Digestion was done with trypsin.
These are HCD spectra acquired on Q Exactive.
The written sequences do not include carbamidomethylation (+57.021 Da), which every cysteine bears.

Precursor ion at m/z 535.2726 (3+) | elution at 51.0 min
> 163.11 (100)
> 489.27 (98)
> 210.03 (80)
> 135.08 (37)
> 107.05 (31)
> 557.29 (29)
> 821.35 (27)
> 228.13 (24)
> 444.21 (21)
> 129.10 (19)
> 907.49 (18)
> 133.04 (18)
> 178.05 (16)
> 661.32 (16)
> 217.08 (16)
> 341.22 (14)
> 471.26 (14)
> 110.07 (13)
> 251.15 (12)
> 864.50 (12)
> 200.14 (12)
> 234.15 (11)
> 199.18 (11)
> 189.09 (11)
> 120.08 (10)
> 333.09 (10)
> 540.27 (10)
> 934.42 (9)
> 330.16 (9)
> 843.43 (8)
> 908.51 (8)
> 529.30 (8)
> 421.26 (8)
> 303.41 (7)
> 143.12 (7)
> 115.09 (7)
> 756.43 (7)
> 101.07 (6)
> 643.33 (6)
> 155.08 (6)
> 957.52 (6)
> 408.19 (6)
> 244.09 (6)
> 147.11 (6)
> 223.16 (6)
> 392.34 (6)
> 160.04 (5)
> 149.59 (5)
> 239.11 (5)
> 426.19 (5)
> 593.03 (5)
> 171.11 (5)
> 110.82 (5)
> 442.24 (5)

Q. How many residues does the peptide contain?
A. Residue count: 15.

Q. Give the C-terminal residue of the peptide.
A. Lysine (K).

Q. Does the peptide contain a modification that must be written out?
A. Negative.

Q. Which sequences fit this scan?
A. SEINILLCGDPGTSK, 99%

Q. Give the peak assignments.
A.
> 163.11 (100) none
> 489.27 (98) y5
> 210.03 (80) none
> 135.08 (37) none
> 107.05 (31) none
> 557.29 (29) b5
> 821.35 (27) y8
> 228.13 (24) none
> 444.21 (21) b4
> 129.10 (19) y1-H2O
> 907.49 (18) none
> 133.04 (18) imm(C(cam))
> 178.05 (16) none
> 661.32 (16) y7
> 217.08 (16) b2
> 341.22 (14) int. INI
> 471.26 (14) y5-H2O
> 110.07 (13) none
> 251.15 (12) none
> 864.50 (12) none
> 200.14 (12) none
> 234.15 (11) y2
> 199.18 (11) none
> 189.09 (11) a2
> 120.08 (10) none
> 333.09 (10) int. CGD
> 540.27 (10) b5-NH3
> 934.42 (9) y9
> 330.16 (9) b3
> 843.43 (8) none
> 908.51 (8) none
> 529.30 (8) a5
> 421.26 (8) none
> 303.41 (7) none
> 143.12 (7) none
> 115.09 (7) none
> 756.43 (7) none
> 101.07 (6) none
> 643.33 (6) none
> 155.08 (6) none
> 957.52 (6) none
> 408.19 (6) none
> 244.09 (6) none
> 147.11 (6) y1
> 223.16 (6) none
> 392.34 (6) none
> 160.04 (5) none
> 149.59 (5) none
> 239.11 (5) none
> 426.19 (5) b4-H2O
> 593.03 (5) none
> 171.11 (5) none
> 110.82 (5) none
> 442.24 (5) none

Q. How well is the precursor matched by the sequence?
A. The m/z calculates to 535.2714, so the error is +2.3 ppm.

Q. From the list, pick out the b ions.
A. b2, b3, b4 and b5.

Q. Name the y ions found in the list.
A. y1, y2, y5, y7, y8 and y9.

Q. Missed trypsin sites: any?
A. No missed cleavages.